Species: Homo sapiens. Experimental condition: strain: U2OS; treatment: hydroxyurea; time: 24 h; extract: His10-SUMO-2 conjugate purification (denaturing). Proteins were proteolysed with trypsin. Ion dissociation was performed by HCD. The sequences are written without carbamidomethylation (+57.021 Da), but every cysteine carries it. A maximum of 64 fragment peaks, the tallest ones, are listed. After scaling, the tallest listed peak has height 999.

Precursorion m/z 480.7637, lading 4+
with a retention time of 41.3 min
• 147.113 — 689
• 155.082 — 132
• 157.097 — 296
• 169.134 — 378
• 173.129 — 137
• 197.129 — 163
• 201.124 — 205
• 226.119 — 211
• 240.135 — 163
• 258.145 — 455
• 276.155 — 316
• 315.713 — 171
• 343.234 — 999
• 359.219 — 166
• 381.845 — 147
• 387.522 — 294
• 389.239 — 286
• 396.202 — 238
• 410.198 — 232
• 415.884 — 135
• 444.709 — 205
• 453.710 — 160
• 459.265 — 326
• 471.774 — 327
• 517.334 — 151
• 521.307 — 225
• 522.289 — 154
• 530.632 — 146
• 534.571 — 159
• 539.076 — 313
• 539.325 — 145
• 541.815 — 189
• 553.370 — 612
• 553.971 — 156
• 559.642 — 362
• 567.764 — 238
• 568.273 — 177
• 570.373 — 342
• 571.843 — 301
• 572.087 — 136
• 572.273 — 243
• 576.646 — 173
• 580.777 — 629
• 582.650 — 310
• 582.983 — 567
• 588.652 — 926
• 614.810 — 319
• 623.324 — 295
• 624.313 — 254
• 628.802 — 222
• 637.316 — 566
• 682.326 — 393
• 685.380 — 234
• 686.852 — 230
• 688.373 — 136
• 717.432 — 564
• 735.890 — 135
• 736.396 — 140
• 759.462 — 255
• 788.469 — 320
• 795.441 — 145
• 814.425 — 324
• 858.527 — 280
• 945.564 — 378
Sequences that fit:
#1 [+43.0058]-LSSVDRHHSVEIKIEK 99%
Mods: carbamylation on the N-terminus | Monoisotopic mass: 1919.0225 Da | Source protein: Scaffold attachment factor B2 (SAFB2, Q14151) | Position in protein: 505-520 | Protein's organism: Homo sapiens | Precursor neutral mass: 1919.026 Da | Order not shown by the fragments: V4-D5, R6-H7
Matched peaks:
m/z 147.113: y1
m/z 157.097: b1
m/z 226.119: b2-18
m/z 258.145: y2-18
m/z 276.155: y2
m/z 315.713: y5(2+)
m/z 389.239: y3
m/z 459.265: y11(3+)
m/z 517.334: y4
m/z 530.632: y13(3+)
m/z 541.815: y9(2+)
m/z 559.642: y14(3+)
m/z 588.652: y15(3+)
m/z 759.462: y6
m/z 795.441: y13(2+)
m/z 814.425: b14-17(2+)
m/z 858.527: y7
m/z 945.564: y8